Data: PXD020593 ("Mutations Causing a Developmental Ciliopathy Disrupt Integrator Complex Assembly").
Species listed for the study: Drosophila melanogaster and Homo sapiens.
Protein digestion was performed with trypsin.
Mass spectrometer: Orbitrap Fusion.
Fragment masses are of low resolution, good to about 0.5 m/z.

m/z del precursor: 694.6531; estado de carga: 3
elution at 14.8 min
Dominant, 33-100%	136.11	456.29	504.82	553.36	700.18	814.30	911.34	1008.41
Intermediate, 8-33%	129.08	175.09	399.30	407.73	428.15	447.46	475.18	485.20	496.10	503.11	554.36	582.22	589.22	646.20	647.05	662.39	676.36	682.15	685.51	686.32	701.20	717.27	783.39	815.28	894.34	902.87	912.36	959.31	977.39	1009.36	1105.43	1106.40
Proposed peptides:
1. GGYPGASN[Deamidated]GSQPPPPAGYGGHR	0.35
2. another sequence or form	0.65
Annotated peaks:
imm(Y) 136.11
y1 175.09
y8++ 407.73
y9++ 456.29
a6 475.18
b6-H2O 485.20
b6 503.11
y10++ 504.82
y11++ 553.36
y5 589.22
y6 646.20
y7 717.27
y8 814.30
y8 isotope 815.28
y19++ 902.87
y9 911.34
y9 isotope 912.36
b11-H2O 959.31
b11 977.39
y10 1008.41
y10 isotope 1009.36
y11 1105.43
y11 isotope 1106.40